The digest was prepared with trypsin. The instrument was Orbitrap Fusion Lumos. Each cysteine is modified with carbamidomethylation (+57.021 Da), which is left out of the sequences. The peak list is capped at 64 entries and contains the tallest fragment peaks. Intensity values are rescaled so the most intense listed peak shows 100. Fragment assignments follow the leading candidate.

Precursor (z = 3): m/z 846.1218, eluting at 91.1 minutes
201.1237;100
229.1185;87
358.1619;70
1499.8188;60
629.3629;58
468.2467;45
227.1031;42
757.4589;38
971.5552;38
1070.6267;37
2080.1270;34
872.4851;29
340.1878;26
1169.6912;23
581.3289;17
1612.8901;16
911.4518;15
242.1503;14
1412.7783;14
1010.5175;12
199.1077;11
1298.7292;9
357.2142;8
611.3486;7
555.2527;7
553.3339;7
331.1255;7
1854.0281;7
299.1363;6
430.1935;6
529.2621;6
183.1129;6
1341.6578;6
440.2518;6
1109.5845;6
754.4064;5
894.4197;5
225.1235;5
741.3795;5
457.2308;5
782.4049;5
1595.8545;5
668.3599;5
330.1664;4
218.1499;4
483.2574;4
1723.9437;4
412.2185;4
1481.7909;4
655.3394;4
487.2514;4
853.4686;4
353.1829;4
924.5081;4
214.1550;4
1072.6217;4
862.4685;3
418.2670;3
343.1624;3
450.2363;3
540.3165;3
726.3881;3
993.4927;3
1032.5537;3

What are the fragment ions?
218.1499,y2
418.2670,y4
629.3629,y6
757.4589,y7
872.4851,y8
971.5552,y9
1070.6267,y10
1169.6912,y11
1298.7292,y12
1412.7783,y13
1499.8188,y14
1612.8901,y15
1854.0281,y17
2080.1270,y19
229.1185,b2
358.1619,b3
457.2308,b4
611.3486,y6-18
1481.7909,y14-18
1595.8545,y15-17
862.4685,y16-17^2
201.1237,a2
330.1664,a3
199.1077,int(PE-28)
214.1550,int(LQ-28)
227.1031,int(PE)
242.1503,int(LQ)
299.1363,int(PNS)
331.1255,int(SNE)
340.1878,int(PEL)
343.1624,int(NEV)
412.2185,int(PNSL)
430.1935,int(SNEV)
440.2518,int(VDKP)
468.2467,int(PELQ)
483.2574,int(PNSLA)
581.3289,int(PELQI)
668.3599,int(PELQIS)

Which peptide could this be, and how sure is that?
1) DLEVPELQISNEVVVDKPNSLAK, firm

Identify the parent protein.
VWFA domain-containing protein (g.27368, A0A1B6GV32, Cuerna arida), residues 122 to 144 (other genes whose proteins hold it: 1).

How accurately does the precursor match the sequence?
m/z calculated: 846.1217. Resulting error: +0.1 ppm.

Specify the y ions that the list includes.
y2, y4, y6, y7, y8, y9, y10, y11, y12, y13, y14, y15, y17 and y19.

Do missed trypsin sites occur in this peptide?
The peptide contains none.